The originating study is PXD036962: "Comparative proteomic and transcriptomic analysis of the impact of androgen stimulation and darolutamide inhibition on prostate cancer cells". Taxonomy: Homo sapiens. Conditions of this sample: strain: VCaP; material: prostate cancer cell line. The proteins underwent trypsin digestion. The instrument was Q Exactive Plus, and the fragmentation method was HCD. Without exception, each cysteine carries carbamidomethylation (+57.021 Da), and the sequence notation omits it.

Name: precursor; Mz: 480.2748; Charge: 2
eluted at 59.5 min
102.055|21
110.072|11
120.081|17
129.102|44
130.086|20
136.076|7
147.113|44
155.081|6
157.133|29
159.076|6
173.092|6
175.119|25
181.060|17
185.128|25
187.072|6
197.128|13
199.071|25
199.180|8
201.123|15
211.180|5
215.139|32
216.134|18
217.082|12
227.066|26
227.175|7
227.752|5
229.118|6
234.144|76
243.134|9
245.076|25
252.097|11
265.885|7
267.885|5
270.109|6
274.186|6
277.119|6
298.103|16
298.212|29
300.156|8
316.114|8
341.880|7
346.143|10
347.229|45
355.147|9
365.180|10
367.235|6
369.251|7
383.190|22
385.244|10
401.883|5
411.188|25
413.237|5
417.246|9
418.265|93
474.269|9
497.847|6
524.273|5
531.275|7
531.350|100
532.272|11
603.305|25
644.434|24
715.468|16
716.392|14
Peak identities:
147.113	y1 +K
234.144	y2 +S
347.229	y3 +L
418.265	y4 +A
531.350	y5 +L
644.434	y6 +L
715.468	y7 +A
245.076	b2 +ED
316.114	b3 +A
129.102	y1-H2O
130.086	y1-NH3
216.134	y2-H2O
201.123	y4-NH3++
227.066	b2-H2O
298.103	b3-H2O
411.188	b4-H2O
524.273	b5-H2O
102.055	a1
217.082	a2
157.133	int AL-CO
159.076	int DA-CO
185.128	int AL
187.072	int DA
199.180	int LL-CO
227.175	int LL
298.212	int ALL
300.156	int DAL
369.251	int ALLA
385.244	int LALS
413.237	int DALL
Suggested sequence: EDALLALSK
Posterior probability: 0.99
Modifications: none | Molecular formula: C42H74N10O15 | Calculated monoisotopic mass: 958.5335 Da | Cleavages seen: 7 of 8 | Organism: Homo sapiens | Measured neutral mass: 958.535 Da